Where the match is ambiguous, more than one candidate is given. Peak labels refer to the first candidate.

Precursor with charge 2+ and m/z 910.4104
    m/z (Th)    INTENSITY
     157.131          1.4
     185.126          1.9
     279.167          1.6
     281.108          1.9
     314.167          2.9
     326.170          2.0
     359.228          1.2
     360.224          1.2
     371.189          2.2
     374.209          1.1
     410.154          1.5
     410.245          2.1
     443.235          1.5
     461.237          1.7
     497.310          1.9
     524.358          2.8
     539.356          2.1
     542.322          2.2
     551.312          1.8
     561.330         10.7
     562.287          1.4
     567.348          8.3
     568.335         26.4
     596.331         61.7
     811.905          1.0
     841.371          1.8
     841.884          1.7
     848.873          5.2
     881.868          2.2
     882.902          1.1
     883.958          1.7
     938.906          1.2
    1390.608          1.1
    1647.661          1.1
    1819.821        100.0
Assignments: {"443.235": "y4", "1390.608": "y12", "1819.821": "precursor"}
Hits:
- TGVTADC[Carbamidomethyl]TELDVDPNGR: tentative

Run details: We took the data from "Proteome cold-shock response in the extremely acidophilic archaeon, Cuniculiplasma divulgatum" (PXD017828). Species of origin: Cuniculiplasma divulgatum. Experimental condition: strain: S5 (JCM 30642T); material: cells; medium: modified DSMZ medium 88. The enzyme used for digestion was trypsin.